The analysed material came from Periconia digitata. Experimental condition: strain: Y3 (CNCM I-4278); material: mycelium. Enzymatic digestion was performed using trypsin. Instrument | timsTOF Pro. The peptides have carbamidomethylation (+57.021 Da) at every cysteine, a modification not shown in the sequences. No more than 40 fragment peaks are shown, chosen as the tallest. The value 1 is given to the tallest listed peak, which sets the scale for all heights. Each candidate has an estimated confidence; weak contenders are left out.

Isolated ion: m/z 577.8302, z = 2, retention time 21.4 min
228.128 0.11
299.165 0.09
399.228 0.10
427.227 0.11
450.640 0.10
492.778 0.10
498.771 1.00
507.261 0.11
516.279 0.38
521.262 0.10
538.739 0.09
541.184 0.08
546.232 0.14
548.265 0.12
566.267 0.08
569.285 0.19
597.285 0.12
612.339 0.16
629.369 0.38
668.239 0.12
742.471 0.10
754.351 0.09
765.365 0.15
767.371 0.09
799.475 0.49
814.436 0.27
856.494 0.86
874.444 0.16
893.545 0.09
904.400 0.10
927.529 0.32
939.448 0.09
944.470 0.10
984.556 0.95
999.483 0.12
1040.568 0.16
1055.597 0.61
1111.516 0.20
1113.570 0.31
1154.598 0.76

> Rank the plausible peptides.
{"VAGAGGLILNNR": "99%"}

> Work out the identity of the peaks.
ion	m/z
y4	516.279
y5	629.369
y7	799.475
y8	856.494
y9	927.529
y10	984.556
y10++	492.778
y11	1055.597
b4	299.165
y5-NH3	612.339

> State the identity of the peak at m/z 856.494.
m/z 856.494 is labelled y8, which refers to the last 8 residues (GGLILNNR), charge 1+.

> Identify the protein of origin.
PPM-type phosphatase domain-containing protein (PDIGIT_LOCUS5684, A0A9W4UAI0), residues 509 to 520.